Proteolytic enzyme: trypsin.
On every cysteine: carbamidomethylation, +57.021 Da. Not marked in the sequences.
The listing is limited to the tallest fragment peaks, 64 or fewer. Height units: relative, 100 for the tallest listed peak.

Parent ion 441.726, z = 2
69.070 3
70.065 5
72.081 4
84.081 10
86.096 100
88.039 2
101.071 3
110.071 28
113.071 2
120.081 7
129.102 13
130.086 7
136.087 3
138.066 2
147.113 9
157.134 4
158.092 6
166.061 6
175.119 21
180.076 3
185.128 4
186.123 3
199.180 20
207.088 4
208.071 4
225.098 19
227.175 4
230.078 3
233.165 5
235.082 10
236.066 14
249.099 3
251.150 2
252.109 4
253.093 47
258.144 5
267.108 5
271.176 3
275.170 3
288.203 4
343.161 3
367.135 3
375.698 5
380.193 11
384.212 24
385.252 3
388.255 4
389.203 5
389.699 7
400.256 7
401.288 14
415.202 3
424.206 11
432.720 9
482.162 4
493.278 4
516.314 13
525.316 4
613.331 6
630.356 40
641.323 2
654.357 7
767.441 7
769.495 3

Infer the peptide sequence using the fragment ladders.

With m/z 441.726 and charge 2+, the precursor has a neutral mass of 881.437 Da.

y series, read from the C-terminus, beginning at water plus a proton (19.018):
y1 175.119: +156.101 = R
y2 288.203: +113.084 = L/I
y3 401.288: +113.085 = L/I
y4 516.314: +115.026 = D
y5 630.356: +114.042 = N
Subtracting the last y ion from MH+: 252.09 = a gap, perhaps D + H

For the b series, read from the N-terminus and start from a proton (1.007):
b2 253.093: +252.086 = a gap, perhaps D + H
b3 367.135: +114.042 = N
b4 482.162: +115.027 = D
Spacing between the final b ion and MH+ minus water: 382.27 = a gap of unknown composition

So far the sequence reads {252.086}NDLLR, with masses in place of the unread parts. L stands for leucine or isoleucine, which have the same mass.

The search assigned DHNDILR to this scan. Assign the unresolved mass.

Gap 252.086 -> DH (252.086)
The whole peptide comes to 881.436 Da, against 881.437 measured.

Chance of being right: 0.99
Identified fragments:
mz,ion
86.096,immonium L/I
88.039,a1
110.071,immonium H
158.092,y1-17
175.119,y1
225.098,a2
230.078,int(ND)
235.082,b2-18
252.109,int(HN)
253.093,b2
271.176,y2-17
288.203,y2
343.161,int(NDI)
367.135,b3
375.698,y6-17^2
384.212,y6^2
401.288,y3
432.720,p-18^2
482.162,b4
516.314,y4
613.331,y5-17
630.356,y5
Likely interfering peptide: ILEHIQK (2+, m/z 440.77): y1 147.113, b2 227.175, y2 275.170, y3 388.255, b4 493.278, y4 525.316, y5 654.357, y6 767.441